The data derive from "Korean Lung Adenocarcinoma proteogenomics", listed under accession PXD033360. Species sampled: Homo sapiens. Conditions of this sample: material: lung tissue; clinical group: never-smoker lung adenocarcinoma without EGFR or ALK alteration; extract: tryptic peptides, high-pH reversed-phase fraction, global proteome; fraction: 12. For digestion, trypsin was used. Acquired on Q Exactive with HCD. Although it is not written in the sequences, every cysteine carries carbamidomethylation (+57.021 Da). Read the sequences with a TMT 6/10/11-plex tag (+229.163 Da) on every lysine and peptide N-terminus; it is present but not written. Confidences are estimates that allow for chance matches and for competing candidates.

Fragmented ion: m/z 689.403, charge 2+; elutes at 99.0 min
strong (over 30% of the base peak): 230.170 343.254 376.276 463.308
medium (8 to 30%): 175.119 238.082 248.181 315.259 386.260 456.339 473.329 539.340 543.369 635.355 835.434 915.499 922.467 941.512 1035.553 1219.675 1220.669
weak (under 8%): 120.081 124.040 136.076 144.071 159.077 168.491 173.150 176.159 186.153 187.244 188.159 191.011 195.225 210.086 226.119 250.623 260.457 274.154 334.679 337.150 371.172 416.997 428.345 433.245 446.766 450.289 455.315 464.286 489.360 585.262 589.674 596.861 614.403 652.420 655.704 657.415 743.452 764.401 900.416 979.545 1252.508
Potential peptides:
1. IISAEGDSK [secure, 99%]
Formula: C54[13C]8H106N12[15N]2O20 | Theoretical neutral mass: 1376.7917 Da | Bonds covered: 7 of 8 | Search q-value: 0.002 | Protein: Prohibitin 1 (PHB1, P35232) | Location: 211-219 | Organism: Homo sapiens | Measured neutral mass: 1376.791 Da | Specificity: one end was not made by the enzyme | Order not fixed by the main ion series: G6-D7
Peak annotations:
| m/z | ion |
|---|---|
| 159.077 | SA internal |
| 230.170 | tag ion |
| 315.259 | a1 |
| 343.254 | b1 |
| 376.276 | y1 |
| 428.345 | a2 |
| 456.339 | b2 |
| 463.308 | y2 |
| 543.369 | b3 |
| 614.403 | b4 |
| 635.355 | y4 |
| 743.452 | b5 |
| 764.401 | y5 |
| 835.434 | y6 |
| 915.499 | b7 |
| 922.467 | y7 |
| 1035.553 | y8 |